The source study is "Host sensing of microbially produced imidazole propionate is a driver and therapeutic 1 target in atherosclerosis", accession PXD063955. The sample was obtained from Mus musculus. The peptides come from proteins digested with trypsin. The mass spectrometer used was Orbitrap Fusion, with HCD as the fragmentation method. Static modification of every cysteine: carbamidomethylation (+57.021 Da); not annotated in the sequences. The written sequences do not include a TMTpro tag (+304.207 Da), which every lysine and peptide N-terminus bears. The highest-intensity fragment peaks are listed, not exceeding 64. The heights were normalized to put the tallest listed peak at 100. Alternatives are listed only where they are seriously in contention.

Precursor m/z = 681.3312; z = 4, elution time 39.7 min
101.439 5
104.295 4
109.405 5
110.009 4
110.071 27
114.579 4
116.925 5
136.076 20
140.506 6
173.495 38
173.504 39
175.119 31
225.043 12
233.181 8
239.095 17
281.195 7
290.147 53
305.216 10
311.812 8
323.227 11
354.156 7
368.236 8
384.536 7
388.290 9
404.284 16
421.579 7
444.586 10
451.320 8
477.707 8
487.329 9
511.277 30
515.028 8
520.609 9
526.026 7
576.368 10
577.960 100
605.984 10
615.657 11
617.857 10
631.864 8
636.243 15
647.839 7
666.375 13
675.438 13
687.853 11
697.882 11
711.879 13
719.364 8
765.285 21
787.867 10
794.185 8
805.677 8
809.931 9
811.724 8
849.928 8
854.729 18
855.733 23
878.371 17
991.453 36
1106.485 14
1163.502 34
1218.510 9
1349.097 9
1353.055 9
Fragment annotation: y1 +R (175.119); y2 +D (290.147); y5 +CAD (636.243); y6 +E (765.285); y7 +L (878.371); y8 +L (991.453); y9 +D (1106.485); y10 +G (1163.502); b1 +V (404.284); b3^2 +HK (487.329); b4^3 +E (368.236); b5^2 +C (631.864); b5^3 (421.579); b6^2 +C (711.879); b7^3 +H (520.609); b9^3 +GD (577.960); b10^3 +L (615.657); b15^3 (811.724); immonium H (110.071); whole tag (305.216)
Peptide: VHKECCHGDLLECADDR (0.99)
Mods: only the fixed ones; Theoretical neutral mass: 2721.2918 Da; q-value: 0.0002; From protein: Albumin (ALB, P02769); Species: Bos taurus